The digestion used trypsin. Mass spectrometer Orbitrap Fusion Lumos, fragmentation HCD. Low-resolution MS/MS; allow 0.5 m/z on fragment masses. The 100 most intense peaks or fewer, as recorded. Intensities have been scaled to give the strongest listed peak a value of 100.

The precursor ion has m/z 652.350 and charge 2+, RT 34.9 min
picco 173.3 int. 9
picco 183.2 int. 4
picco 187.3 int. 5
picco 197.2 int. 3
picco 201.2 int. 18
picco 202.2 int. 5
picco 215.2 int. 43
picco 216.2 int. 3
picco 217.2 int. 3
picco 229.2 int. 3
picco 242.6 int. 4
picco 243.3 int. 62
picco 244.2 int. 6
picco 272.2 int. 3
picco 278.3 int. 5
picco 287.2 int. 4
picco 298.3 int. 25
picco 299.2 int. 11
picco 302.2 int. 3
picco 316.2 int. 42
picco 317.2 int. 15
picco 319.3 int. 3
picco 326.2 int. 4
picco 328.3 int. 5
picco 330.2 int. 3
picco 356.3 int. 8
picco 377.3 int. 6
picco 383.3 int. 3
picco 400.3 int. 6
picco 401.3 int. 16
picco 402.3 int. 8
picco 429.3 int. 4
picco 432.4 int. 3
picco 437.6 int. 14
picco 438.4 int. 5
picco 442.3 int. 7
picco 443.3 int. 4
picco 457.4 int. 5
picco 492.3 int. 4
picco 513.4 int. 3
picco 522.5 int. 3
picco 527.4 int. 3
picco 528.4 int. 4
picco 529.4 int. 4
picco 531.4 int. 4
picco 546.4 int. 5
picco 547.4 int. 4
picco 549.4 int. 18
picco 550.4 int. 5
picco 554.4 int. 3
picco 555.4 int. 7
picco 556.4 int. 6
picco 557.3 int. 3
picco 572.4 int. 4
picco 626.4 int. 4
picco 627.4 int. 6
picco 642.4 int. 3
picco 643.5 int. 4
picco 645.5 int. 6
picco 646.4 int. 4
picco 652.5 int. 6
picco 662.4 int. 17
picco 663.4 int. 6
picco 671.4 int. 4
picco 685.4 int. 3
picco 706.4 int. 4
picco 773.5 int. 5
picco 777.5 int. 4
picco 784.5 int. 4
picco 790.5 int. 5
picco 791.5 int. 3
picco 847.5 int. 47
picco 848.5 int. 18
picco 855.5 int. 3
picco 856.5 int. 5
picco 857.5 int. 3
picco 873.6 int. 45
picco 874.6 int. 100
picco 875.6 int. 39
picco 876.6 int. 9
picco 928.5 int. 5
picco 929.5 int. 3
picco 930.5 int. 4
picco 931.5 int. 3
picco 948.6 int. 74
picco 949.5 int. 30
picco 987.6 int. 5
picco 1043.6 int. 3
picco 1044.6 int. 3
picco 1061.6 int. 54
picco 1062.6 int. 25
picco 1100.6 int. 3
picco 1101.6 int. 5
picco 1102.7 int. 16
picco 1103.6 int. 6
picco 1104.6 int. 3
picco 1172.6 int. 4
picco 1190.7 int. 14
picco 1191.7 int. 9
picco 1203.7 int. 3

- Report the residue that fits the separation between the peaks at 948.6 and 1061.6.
  Difference 113.0, in line with leucine or isoleucine (L/I) (residue mass 113.1).

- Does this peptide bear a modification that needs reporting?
  None to report.

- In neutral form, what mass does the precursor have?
  Multiplying (m/z − 1.00728) by 2 gives a neutral mass of 1302.685 Da.

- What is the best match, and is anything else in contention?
  IEITGQLGDVMK - secure

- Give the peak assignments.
  y9+ = 948.6; b2+ = 243.3; y10+ = 1061.6; y8+ = 847.5; a2+ = 215.2; y9+ iso1 = 949.5; y10+ iso1 = 1062.6; y8+ iso1 = 848.5; y5+ = 549.4; y6+ = 662.4; y11+ = 1190.7; y11+ iso1 = 1191.7; b3+ = 356.3; y3+ = 377.3; y6+ iso1 = 663.4; y2+ = 278.3; y7+ = 790.5; y7-NH3+ = 773.5; a3+ = 328.3; b4+ = 457.4; y5+ iso1 = 550.4; a8+ = 784.5; a4+ = 429.3; y4+ = 492.3; y11-H2O+ = 1172.6; y9-H2O+ = 930.5; y10-NH3+ = 1044.6; y10-H2O+ = 1043.6; b6+ = 642.4; y7+ iso1 = 791.5